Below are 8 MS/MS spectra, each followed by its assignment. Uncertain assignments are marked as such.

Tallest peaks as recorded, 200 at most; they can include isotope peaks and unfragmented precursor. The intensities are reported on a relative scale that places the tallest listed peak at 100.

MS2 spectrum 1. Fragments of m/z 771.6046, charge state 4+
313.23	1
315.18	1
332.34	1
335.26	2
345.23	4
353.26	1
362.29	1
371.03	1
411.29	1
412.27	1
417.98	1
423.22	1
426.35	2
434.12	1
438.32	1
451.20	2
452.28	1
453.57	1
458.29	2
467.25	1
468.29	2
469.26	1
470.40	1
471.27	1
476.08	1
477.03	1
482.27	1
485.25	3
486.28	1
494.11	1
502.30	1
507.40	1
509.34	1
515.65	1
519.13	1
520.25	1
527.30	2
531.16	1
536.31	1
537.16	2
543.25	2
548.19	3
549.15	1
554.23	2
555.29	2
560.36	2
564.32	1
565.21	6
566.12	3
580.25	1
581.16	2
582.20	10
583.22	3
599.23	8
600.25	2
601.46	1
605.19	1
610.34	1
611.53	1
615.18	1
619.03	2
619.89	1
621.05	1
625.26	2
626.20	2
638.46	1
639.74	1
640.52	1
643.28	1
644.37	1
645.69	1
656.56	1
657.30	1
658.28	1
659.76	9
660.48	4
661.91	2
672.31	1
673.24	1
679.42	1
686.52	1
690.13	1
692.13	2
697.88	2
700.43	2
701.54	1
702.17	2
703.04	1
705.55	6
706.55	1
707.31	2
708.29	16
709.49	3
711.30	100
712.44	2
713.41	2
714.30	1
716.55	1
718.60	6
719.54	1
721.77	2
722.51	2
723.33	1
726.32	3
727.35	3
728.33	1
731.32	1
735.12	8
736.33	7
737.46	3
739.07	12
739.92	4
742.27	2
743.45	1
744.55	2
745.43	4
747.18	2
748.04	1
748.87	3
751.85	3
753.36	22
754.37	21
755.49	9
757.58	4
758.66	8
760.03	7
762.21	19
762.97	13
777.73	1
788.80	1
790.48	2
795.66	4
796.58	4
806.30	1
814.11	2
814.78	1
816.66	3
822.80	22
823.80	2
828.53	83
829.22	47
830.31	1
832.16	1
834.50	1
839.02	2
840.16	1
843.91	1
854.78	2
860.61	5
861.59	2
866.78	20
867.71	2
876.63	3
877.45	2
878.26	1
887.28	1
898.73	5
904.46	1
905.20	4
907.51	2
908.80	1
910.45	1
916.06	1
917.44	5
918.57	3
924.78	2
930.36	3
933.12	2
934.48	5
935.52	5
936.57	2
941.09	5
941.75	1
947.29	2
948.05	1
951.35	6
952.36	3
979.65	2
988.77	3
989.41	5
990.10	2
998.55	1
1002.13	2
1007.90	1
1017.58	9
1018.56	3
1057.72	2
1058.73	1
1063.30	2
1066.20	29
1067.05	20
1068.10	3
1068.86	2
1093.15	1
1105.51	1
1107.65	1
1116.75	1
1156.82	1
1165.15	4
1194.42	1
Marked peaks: 659.76 = y16(3+) | 1017.58 = y17(2+) | 1066.20 = y18(2+) | 711.30 = y18(3+) | 828.53 = y22(3+) | 866.78 = y23(3+) | 485.25 = b5 | 599.23 = b6 | 753.36 = b8 | 951.35 = b10 | 582.20 = b6-NH3 | 486.28 = b5 isotope | 583.22 = b6-NH3 isotope | 600.25 = b6 isotope | 952.36 = b10 isotope
Plausible peptides:
- AGNQNNPGPTPGPQYNTHPNQHQQNENK with an M+2 precursor (80%)

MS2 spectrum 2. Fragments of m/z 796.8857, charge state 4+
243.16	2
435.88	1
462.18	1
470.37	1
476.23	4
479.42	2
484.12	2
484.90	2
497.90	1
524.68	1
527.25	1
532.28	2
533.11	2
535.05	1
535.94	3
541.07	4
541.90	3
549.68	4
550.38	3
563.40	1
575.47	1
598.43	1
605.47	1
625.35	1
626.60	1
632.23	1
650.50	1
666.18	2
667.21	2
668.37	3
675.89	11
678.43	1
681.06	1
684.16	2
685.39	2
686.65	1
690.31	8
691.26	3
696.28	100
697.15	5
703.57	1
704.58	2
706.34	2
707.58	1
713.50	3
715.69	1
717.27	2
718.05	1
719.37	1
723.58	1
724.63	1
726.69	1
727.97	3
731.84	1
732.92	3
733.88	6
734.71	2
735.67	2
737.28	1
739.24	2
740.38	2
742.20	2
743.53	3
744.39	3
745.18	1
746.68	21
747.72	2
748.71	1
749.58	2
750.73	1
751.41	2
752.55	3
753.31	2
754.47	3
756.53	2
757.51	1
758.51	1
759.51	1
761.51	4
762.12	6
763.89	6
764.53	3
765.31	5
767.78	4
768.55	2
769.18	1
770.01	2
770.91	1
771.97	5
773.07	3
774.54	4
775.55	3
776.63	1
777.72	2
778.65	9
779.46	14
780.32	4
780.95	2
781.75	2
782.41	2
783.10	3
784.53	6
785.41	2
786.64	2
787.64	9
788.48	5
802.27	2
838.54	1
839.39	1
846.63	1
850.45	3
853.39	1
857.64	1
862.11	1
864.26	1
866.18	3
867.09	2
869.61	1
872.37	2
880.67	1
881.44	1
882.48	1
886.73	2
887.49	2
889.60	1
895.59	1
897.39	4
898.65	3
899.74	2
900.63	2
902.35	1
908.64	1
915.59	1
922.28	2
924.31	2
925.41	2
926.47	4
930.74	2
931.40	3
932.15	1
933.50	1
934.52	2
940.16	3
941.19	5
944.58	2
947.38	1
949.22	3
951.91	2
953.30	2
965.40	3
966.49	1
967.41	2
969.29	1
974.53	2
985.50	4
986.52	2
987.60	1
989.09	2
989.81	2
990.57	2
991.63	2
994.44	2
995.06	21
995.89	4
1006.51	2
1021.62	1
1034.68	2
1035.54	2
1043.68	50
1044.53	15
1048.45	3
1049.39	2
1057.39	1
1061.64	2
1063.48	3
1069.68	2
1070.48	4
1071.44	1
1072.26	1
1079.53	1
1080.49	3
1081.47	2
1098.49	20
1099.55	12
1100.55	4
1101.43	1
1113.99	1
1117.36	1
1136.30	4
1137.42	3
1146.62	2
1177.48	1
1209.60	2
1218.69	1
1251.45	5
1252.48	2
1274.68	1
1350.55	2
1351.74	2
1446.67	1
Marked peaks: 850.45 = y7 | 1048.45 = y9 | 1043.68 = y18(2+) | 696.28 = y18(3+) | 985.50 = b9 | 1098.49 = b10 | 940.16 = b17(2+) | 778.65 = b21(3+) | 1080.49 = b10-H2O | 986.52 = b9 isotope | 1049.39 = y9 isotope | 1081.47 = b10-H2O isotope | 1099.55 = b10 isotope
Plausible peptides:
- NSPDSKNELLPQEEPTVKEPTEQSETEK with an M+1 precursor (90%)
Bonds covered: 5 of 27; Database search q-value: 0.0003

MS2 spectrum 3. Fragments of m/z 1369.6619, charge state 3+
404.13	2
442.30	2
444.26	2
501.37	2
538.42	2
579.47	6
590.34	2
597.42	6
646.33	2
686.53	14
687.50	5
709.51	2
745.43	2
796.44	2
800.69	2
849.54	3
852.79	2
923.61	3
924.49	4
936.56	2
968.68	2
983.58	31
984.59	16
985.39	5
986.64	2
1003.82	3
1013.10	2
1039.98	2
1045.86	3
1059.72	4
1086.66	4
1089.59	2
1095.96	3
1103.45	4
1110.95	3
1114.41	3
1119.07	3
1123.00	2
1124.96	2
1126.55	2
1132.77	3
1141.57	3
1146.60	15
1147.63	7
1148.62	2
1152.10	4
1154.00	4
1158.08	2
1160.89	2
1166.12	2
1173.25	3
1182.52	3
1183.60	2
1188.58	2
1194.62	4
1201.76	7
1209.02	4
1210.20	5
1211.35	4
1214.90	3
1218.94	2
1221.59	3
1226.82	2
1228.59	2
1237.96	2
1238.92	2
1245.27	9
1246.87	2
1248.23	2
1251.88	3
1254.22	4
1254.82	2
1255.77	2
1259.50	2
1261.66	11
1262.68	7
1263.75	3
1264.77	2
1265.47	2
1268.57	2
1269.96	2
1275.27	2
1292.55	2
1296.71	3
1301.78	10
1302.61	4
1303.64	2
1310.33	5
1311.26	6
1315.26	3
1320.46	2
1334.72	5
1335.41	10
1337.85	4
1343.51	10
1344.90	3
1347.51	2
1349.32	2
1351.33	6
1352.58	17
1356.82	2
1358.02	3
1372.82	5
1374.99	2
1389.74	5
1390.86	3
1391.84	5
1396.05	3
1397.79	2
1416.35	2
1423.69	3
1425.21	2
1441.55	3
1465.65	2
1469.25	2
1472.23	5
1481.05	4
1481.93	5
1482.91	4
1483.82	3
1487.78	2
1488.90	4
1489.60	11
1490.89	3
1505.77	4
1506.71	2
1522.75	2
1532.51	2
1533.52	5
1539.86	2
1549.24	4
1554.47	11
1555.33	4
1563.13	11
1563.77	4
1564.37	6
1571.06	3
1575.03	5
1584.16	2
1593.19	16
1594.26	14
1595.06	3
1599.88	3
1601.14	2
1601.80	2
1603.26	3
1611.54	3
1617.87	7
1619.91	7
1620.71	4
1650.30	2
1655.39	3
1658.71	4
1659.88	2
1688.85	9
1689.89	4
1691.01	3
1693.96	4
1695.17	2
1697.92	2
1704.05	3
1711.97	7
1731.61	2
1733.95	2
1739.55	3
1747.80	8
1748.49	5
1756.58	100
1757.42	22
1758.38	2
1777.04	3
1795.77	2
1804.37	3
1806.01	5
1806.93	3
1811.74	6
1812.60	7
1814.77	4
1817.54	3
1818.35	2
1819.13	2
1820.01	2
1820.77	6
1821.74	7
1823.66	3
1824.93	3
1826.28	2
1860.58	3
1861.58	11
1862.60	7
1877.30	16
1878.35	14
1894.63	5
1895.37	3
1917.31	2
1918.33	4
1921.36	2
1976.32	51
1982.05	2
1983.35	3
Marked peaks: 501.37 = y4 | 686.53 = y6 | 983.58 = y9 | 1146.60 = y10 | 1261.66 = y11 | 1389.74 = y12 | 1617.87 = y14 | 1688.85 = y15 | 1123.00 = y19(2+) | 1301.78 = y23(2+) | 1593.19 = y28(2+) | 1877.30 = y33(2+) | 597.42 = b6 | 1505.77 = b14 | 1563.13 = b28(2+) | 1601.80 = b15-H2O | 687.50 = y6 isotope | 984.59 = y9 isotope | 1147.63 = y10 isotope | 1262.68 = y11 isotope | 1390.86 = y12 isotope | 1506.71 = b14 isotope | 1689.89 = y15 isotope
Plausible peptides:
- LAGILEPNDGTC[Propionamide]HLNGEGYYTEAEVQDYPSIGQIIQK (70%)

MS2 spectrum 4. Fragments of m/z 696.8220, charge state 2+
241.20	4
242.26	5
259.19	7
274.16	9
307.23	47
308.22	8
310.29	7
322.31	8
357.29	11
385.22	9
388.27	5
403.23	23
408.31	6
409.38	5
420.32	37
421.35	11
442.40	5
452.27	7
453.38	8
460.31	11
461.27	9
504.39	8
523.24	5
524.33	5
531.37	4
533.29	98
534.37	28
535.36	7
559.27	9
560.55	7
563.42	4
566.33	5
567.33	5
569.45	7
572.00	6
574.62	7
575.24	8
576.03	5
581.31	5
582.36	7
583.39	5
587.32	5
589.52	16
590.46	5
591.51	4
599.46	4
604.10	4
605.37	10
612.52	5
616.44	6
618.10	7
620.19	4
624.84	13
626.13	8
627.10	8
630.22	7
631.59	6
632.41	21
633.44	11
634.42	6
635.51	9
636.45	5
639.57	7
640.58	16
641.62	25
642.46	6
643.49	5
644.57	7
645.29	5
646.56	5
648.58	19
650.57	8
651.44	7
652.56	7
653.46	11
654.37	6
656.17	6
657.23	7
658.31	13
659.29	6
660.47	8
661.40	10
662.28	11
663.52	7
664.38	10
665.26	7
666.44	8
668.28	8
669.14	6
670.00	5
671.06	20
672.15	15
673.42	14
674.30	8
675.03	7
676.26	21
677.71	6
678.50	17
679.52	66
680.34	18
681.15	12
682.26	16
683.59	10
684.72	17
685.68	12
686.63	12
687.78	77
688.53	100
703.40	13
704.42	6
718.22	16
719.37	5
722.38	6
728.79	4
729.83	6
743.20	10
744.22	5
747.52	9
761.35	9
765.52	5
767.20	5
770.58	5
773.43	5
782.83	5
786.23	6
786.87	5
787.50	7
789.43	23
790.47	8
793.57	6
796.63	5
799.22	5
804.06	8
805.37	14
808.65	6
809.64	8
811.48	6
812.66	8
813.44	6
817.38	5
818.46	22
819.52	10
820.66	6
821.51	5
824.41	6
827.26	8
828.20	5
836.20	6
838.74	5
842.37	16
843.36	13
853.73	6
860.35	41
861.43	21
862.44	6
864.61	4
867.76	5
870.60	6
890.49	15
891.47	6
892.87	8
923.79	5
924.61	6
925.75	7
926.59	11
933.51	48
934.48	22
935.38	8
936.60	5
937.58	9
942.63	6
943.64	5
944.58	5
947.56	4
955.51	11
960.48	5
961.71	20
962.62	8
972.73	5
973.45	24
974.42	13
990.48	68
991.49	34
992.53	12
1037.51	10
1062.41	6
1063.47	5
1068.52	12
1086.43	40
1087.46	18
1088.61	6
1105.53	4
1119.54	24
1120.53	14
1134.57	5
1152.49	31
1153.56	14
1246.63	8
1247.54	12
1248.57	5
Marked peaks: 307.23 = y2 | 420.32 = y3 | 533.29 = y4 | 632.41 = y5 | 703.40 = y6 | 818.46 = y7 | 933.51 = y8 | 990.48 = y9 | 1119.54 = y10 | 624.84 = y11(2+) | 653.46 = y12(2+) | 274.16 = b3 | 460.31 = b5 | 575.24 = b6 | 761.35 = b8 | 860.35 = b9 | 973.45 = b10 | 1086.43 = b11 | 1246.63 = b12 | 385.22 = b4-H2O | 842.37 = b9-H2O | 955.51 = b10-H2O | 1068.52 = b11-H2O | 403.23 = b4 or y3-NH3 | 687.78 = parent-H2O(2+) | 421.35 = y3 isotope | 534.37 = y4 isotope | 633.44 = y5 isotope | 704.42 = y6 isotope | 819.52 = y7 isotope | 861.43 = b9 isotope | 934.48 = y8 isotope | 974.42 = b10 isotope | 991.49 = y9 isotope | 1087.46 = b11 isotope | 1120.53 = y10 isotope
Plausible peptides:
- SGEEGN[Deamidated]DAVLIC[Carbamidomethyl]K (99%)
Precursor mass error: +4.0 ppm; Bonds covered: 12 of 12; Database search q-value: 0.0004

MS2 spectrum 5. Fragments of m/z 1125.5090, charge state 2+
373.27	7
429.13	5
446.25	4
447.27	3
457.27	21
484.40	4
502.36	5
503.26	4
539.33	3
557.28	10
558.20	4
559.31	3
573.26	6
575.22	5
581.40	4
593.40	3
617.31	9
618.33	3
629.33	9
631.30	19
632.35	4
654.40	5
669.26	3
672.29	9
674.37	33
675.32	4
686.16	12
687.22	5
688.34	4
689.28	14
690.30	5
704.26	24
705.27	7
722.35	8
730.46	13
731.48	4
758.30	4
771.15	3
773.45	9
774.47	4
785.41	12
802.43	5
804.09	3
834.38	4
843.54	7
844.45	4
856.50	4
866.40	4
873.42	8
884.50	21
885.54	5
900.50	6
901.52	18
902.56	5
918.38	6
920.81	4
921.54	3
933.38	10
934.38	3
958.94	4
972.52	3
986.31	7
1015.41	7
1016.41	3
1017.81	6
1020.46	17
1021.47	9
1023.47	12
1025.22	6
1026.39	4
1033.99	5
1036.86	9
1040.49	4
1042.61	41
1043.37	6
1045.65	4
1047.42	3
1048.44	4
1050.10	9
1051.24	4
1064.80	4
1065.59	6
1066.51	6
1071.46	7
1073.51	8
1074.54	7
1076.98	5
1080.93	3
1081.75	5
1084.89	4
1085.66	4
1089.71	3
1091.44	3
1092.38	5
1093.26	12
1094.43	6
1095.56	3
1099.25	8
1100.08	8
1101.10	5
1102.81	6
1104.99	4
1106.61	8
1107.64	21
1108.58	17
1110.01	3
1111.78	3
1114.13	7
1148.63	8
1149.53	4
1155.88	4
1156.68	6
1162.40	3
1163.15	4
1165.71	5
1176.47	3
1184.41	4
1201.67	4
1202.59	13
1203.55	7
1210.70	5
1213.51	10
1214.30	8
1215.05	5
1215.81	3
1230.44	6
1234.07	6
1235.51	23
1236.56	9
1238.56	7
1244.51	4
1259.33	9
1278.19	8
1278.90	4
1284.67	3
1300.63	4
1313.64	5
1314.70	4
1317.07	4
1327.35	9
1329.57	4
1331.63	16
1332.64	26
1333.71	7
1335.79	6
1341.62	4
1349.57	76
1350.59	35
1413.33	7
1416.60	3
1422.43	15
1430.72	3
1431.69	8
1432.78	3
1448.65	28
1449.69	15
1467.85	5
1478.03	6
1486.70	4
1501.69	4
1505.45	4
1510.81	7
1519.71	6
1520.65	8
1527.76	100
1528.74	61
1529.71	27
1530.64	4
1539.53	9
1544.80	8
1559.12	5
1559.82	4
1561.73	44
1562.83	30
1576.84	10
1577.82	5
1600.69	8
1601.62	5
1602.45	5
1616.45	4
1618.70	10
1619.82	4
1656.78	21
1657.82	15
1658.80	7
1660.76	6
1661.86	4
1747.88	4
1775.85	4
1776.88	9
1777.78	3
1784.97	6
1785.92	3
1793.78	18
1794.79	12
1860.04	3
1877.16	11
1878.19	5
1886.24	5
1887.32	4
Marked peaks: 373.27 = y3 | 502.36 = y4 | 631.30 = y5 | 730.46 = y6 | 843.54 = y7 | 972.52 = y8 | 1073.51 = y9 | 1202.59 = y10 | 1331.63 = y11 | 1430.72 = y12 | 1527.76 = y13 | 1656.78 = y14 | 722.35 = b6 | 918.38 = b8 | 1047.42 = b9 | 1176.47 = b10 | 1519.71 = b13 | 1618.70 = b14 | 1747.88 = b15 | 1313.64 = y11-H2O | 575.22 = b5-H2O | 704.26 = b6-H2O | 802.43 = b7-NH3 | 901.52 = b8-NH3 | 1501.69 = b13-H2O | 1600.69 = b14-H2O | 632.35 = y5 isotope | 731.48 = y6 isotope | 844.45 = y7 isotope | 902.56 = b8-NH3 isotope | 1074.54 = y9 isotope | 1203.55 = y10 isotope | 1528.74 = y13 isotope | 1619.82 = b14 isotope | 1657.82 = y14 isotope
Plausible peptides:
- ESM[Oxidation]TQEPVEETELVEEPEK with an M+1 precursor (99%)
Bonds covered: 12 of 18; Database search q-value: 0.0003

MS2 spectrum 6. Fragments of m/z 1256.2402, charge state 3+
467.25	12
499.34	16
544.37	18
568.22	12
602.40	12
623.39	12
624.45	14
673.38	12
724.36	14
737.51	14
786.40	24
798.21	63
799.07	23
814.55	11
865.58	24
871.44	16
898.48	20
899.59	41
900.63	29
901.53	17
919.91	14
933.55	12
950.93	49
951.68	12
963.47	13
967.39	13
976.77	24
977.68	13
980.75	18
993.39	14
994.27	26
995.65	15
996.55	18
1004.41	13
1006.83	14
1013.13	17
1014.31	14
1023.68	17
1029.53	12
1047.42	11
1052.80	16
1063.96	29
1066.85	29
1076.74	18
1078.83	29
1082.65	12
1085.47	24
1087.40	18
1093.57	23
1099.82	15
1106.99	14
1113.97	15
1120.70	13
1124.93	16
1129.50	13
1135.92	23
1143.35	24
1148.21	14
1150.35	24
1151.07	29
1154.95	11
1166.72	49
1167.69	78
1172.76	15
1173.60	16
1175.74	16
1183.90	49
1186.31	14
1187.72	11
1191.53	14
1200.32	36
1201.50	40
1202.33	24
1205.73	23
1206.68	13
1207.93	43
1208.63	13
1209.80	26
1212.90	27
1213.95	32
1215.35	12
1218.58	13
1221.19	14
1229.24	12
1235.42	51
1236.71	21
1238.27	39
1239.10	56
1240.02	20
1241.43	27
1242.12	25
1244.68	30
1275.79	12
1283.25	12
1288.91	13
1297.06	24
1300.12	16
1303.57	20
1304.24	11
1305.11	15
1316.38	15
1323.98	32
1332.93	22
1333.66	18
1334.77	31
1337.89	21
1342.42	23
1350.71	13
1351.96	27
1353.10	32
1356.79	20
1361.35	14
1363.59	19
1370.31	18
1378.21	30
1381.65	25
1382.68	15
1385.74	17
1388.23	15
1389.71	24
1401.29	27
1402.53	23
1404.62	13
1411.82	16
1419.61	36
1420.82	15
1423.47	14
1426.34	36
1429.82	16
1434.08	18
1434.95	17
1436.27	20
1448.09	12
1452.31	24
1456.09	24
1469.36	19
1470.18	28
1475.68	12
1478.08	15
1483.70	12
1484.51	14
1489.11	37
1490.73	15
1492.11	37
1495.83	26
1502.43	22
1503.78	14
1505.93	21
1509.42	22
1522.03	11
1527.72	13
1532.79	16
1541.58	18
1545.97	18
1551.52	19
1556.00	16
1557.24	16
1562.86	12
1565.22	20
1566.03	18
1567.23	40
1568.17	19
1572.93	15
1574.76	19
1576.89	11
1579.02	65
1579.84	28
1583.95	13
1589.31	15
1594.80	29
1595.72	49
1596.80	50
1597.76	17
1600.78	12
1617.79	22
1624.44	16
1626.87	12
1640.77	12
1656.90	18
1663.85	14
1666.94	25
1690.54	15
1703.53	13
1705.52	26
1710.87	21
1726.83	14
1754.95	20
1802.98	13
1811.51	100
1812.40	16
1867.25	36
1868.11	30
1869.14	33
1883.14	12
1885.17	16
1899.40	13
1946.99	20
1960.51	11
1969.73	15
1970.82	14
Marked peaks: 995.65 = y8 | 1167.69 = y10 | 1595.72 = y14 | 950.93 = y17(2+) | 1183.90 = y21(2+) | 673.38 = b6 | 786.40 = b7 | 899.59 = b8 | 1085.47 = b9 | 1013.13 = b18(2+) | 1208.63 = b21(2+) | 1600.78 = b29(2+) | 1235.42 = b22-H2O(2+) | 1596.80 = y14 isotope
Plausible peptides:
- APEMEDILWDSLTDSYTGFPM[Oxidation]AITAEN[Deamidated]LAEQYK (35%)

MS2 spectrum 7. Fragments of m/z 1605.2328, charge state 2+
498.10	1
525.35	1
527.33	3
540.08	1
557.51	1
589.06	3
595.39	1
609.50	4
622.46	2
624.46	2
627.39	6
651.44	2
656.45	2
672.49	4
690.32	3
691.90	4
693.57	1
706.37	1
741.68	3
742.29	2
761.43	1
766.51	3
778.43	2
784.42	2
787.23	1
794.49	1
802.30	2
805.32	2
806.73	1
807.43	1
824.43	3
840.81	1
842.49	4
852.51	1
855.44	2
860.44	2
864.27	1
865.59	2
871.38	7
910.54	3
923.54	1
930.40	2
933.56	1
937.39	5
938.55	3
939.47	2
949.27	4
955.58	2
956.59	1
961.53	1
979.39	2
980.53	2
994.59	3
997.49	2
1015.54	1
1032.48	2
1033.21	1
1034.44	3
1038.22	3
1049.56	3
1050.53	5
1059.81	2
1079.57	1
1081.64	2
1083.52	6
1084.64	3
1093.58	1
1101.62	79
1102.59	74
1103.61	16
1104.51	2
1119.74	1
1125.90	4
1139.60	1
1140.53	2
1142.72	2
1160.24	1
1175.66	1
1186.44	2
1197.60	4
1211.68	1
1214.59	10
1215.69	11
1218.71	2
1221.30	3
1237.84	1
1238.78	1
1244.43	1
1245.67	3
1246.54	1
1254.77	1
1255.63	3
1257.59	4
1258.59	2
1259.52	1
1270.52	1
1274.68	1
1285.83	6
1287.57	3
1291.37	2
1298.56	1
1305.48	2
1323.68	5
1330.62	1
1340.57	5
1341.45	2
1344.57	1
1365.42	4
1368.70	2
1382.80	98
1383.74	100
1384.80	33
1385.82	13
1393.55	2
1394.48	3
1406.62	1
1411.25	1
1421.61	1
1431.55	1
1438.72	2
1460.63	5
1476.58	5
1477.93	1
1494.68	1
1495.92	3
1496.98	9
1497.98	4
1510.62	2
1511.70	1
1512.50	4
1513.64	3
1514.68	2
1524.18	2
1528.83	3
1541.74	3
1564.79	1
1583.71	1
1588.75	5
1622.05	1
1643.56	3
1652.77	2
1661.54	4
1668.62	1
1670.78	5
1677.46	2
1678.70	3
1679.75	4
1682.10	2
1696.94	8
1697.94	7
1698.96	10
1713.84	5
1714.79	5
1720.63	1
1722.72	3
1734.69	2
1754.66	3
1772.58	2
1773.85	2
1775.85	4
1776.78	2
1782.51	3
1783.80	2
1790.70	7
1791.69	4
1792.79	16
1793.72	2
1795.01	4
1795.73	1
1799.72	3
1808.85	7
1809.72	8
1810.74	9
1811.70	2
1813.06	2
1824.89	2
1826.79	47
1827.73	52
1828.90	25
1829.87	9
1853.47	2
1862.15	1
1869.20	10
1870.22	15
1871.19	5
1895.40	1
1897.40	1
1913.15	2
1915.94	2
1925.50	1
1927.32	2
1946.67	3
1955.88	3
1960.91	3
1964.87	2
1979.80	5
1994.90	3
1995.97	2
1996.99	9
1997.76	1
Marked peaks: 1101.62 = y10 | 1214.59 = y11 | 1285.83 = y12 | 1382.80 = y13 | 1495.92 = y14 | 1696.94 = y16 | 1496.98 = y28(2+) | 690.32 = b8 | 1340.57 = b13 | 1512.50 = b15 | 1826.79 = b18 | 1994.90 = b20 | 1795.01 = y17-NH3 | 1341.45 = b13 isotope | 1383.74 = y13 isotope | 1513.64 = b15 isotope | 1697.94 = y16 isotope | 1827.73 = b18 isotope | 1995.97 = b20 isotope
Plausible peptides:
- TGGSSNADDEDQYGDSNIPAIPAQDLTDTIK with an M+1 precursor (70%)
- TGGSSNADDEDQYGDSN[Deamidated]IPAIPAQDLTDTIK (15%)
Deamidation and a 13C precursor both add about 1 Da.

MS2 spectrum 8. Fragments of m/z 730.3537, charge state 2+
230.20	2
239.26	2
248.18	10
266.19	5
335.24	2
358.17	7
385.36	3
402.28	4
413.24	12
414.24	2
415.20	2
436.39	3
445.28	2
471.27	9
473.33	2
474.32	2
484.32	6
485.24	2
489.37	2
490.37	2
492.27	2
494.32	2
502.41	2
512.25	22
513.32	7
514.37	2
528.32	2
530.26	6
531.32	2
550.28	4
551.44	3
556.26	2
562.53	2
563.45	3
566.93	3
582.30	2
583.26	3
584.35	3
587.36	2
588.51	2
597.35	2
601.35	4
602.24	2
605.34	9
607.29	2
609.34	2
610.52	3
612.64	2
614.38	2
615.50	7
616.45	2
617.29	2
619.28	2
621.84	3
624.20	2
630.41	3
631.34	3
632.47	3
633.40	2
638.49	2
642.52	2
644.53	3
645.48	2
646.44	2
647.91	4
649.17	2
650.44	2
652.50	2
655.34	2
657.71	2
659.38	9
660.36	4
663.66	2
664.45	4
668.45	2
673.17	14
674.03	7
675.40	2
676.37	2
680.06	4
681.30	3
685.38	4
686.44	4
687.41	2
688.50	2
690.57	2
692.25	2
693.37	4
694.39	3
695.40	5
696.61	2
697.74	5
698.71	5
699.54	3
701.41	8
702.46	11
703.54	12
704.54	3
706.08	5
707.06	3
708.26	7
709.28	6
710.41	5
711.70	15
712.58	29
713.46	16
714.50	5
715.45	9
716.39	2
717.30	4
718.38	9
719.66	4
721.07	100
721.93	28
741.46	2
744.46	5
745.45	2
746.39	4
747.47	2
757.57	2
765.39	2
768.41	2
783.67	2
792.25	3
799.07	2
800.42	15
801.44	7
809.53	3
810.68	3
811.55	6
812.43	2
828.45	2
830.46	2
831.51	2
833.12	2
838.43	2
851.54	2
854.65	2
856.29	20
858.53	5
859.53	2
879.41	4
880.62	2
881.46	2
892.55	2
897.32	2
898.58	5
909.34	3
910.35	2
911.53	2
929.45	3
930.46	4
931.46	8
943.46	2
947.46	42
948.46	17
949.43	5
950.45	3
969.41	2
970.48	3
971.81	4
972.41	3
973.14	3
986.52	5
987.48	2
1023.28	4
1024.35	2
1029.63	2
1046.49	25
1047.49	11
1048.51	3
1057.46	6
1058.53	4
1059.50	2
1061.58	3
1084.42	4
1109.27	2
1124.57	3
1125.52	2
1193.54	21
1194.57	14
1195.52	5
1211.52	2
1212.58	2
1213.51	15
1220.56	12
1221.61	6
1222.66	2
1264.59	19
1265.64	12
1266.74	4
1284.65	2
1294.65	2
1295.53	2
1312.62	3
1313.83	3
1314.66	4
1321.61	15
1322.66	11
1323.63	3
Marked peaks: 248.18 = y2 | 550.28 = y5 | 800.42 = y7 | 947.46 = y8 | 1046.49 = y9 | 1193.54 = y10 | 1264.59 = y11 | 1321.61 = y12 | 266.19 = b3 | 413.24 = b4 | 512.25 = b5 | 659.38 = b6 | 746.39 = b7 | 909.34 = b8 | 1124.57 = b10 | 1211.52 = b11 | 1312.62 = b12 | 230.20 = y2-H2O | 929.45 = y8-H2O | 930.46 = y8-NH3 | 494.32 = b5-H2O | 718.38 = a7 | 721.07 = parent-H2O(2+) | 414.24 = b4 isotope | 513.32 = b5 isotope | 660.36 = b6 isotope | 747.47 = b7 isotope | 801.44 = y7 isotope | 910.35 = b8 isotope | 948.46 = y8 isotope | 1047.49 = y9 isotope | 1125.52 = b10 isotope | 1265.64 = y11 isotope | 1322.66 = y12 isotope
Plausible peptides:
- HGAFVFSYNTSTK with an M+1 precursor (99%)
Bonds covered: 11 of 12; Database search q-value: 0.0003

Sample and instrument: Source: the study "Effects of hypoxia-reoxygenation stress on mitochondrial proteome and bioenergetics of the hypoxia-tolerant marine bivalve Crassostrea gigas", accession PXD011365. Taxonomy: Magallana gigas. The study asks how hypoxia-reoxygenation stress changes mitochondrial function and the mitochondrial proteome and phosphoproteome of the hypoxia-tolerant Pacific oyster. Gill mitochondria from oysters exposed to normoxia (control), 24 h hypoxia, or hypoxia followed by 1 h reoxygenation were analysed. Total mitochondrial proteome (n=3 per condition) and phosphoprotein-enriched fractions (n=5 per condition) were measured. Protease used: trypsin. Fragment tolerance: 0.5 m/z.